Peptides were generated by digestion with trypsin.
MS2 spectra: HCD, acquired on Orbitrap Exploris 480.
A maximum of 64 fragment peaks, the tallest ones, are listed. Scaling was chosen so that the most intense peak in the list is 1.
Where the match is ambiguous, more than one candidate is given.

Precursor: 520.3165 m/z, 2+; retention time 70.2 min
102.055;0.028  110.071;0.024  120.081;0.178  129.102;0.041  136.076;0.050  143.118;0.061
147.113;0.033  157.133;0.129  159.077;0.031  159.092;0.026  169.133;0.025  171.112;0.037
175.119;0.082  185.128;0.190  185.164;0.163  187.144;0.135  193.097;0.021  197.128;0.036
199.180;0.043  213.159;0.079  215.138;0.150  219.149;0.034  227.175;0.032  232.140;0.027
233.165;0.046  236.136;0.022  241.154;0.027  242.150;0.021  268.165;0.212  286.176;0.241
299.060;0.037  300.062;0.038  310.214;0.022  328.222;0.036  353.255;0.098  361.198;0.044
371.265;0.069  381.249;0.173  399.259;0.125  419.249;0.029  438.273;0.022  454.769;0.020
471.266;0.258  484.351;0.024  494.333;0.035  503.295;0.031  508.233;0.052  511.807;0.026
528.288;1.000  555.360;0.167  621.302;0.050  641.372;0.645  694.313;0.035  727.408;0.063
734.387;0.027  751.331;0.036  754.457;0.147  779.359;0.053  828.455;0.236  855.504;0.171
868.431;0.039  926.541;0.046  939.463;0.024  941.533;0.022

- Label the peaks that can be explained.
  y_1 175.119; y_2 232.140; y_5 471.266; y_5(2+) 236.136; y_6 528.288; y_7 641.372; y_8 754.457; y_9 855.504; y_10 926.541; b_2 185.128; b_3 286.176; b_4 399.259; y_9-H2O(2+) 419.249; y_10-H2O(2+) 454.769; b_3-H2O 268.165; b_4-H2O 381.249; b_5-H2O 494.333; a_2 157.133; a_4 371.265; parent-NH3(2+) 511.807; int(IG-CO) 143.118; int(IG) 171.112; int(TL-CO) 187.144; int(TL-H2O) 197.128; int(LI-CO) 199.180; int(TL) 215.138; int(LI) 227.175; int(TLI-H2O) 310.214; int(TLI) 328.222

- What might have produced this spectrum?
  {"LATLIGPAAGR": 0.99}
Likely co-fragmented peptide: VLTGDPVALR/2 at m/z 520.81, with b_2 213.159; y_5 555.360; y_7 727.408; y_8 828.455; y_9 941.533